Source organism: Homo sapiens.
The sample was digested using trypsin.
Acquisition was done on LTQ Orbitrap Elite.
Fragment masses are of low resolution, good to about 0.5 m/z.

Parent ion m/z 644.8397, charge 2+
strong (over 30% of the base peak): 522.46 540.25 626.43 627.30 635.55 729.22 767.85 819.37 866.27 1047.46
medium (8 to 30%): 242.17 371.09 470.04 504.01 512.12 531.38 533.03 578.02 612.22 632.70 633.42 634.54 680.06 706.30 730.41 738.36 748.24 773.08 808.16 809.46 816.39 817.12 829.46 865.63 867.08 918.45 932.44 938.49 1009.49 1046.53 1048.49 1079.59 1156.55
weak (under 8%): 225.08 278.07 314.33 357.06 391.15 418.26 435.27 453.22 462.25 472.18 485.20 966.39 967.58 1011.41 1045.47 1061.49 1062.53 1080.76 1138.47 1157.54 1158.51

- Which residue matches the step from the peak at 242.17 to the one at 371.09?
  Gap: 128.92 | Match: glutamate (E) | Residue mass: 129.04

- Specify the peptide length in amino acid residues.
  Length: 10 residues.

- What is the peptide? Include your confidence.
  LQEVLNDYYK[Label:2H(4)]
How sure: 99%
Competing matches: n/a

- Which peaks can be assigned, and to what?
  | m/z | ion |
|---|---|
| 225.08 | b(2)-NH3 |
| 242.17 | b(2) |
| 314.33 | y(2) |
| 371.09 | b(3) |
| 453.22 | b(4)-NH3 |
| 635.55 | precursor-H2O 2+ |
| 706.30 | y(5) |
| 819.37 | y(6) |
| 918.45 | y(7) |
| 1047.46 | y(8) |
| 1048.49 | y(8) 13C |
| 1138.47 | b(9) |

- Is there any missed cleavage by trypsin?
  Zero.

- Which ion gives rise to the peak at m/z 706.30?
  m/z 706.30 corresponds to y(5), i.e. the last 5 residues (NDYYK), charge 1+.